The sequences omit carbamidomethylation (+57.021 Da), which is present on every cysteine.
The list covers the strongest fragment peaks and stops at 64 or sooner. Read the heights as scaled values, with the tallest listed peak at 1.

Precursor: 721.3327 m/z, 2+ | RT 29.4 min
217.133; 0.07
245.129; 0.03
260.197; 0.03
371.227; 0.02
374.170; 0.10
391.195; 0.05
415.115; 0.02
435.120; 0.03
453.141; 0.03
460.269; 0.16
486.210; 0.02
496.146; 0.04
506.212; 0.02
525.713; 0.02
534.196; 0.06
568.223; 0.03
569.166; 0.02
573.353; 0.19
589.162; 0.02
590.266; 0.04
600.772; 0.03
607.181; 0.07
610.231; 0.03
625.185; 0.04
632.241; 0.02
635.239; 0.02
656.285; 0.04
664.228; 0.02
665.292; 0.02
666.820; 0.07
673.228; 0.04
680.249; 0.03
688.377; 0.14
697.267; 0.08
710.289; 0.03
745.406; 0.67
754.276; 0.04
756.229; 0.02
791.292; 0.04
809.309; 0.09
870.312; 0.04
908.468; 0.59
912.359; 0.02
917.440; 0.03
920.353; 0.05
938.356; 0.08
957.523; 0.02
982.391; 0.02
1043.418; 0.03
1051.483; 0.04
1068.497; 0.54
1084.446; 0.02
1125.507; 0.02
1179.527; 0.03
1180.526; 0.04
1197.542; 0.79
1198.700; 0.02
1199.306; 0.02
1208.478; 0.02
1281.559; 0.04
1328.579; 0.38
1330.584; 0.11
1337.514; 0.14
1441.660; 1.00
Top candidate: LMECYGDIAEIK
How sure: 99%
Other possibilities: none
PTMs: only the fixed ones | Formula: C62H100N14O21S2 | Theoretical neutral mass: 1440.6629 Da | Error: -8.3 ppm | Matched intensity: 78% | Bond coverage: 9 of 11 | Protein match: Uncharacterized protein (PDIGIT_LOCUS2303, A0A9W4XEZ2) | Neutral mass: 1440.651 Da
Annotation: 1441.66 is parent | 1197.54 is y10 | 745.41 is y7 | 908.47 is y8 | 1068.50 is y9 | 1328.58 is y11 | 573.35 is y5 | 460.27 is y4 | 688.38 is y6 | 374.17 is b3 | 697.27 is b5 | 217.13 is a2 | 534.20 is b4 | 590.27 is y10-H2O 2+ | 656.29 is y11-NH3 2+ | 1180.53 is y10-NH3 | 496.15 is internal CYGD | 754.28 is b6 | 1051.48 is y9-NH3 | 1179.53 is y10-H2O | 260.20 is y2 | 453.14 is internal ECY | 245.13 is b2 | 982.39 is b8 | 371.23 is y3-H2O

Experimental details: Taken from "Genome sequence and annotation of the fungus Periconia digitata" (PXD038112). Species: Periconia digitata. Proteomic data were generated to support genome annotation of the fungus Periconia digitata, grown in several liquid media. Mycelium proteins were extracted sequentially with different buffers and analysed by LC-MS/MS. The protease here was trypsin. Note that the instrument was timsTOF Pro.